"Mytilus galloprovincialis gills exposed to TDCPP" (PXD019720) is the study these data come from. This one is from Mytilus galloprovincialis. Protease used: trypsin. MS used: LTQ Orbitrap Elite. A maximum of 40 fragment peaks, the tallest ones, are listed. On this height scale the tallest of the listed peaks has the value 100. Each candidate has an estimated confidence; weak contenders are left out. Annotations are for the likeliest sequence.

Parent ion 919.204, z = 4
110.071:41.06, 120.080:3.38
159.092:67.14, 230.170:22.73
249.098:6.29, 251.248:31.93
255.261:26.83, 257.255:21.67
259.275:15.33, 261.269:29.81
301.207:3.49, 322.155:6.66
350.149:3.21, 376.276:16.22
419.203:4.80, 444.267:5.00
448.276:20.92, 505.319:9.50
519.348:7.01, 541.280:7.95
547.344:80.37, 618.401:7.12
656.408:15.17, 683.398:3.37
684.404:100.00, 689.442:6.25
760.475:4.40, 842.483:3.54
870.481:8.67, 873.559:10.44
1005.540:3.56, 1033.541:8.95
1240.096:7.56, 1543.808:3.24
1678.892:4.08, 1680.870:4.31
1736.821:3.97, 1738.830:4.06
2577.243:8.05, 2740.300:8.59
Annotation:
376.276	y_1 +K(tmt)
505.319	y_2 +E
618.401	y_3 +L
689.442	y_4 +A
760.475	y_5 +A
873.559	y_6 +L
301.207	b_1 +(tmt)-A
448.276	b_2 +F
547.344	b_3 +V
684.404	b_4 +H
870.481	b_5 +W
1033.541	b_6 +Y
1543.808	y_12-NH3
2577.243	y_22-CH4SO
2740.300	y_23-CH4SO
519.348	a_3
656.408	a_4
842.483	a_5
322.155	int WY-CO
350.149	int WY
110.071	imm H
120.080	imm F
159.092	imm W
230.170	intact tag
Top hit: (tmt)-AFVHWYVGEGM(ox)EEGEFSEAREDLAALEK(tmt)
Estimated probability: 90%
Modified residues: a TMT 6/10/11-plex tag on the N-terminus, oxidation on M11 and a TMT 6/10/11-plex tag on K28 | Formula: C159[13C]8H247N37[15N]2O52S | Theoretical neutral mass: 3672.7812 Da | Matched intensity: 72% | Cleavages seen: 12 of 27 | Neutral mass: 3672.787 Da | Stretches of unproven order: V7-D22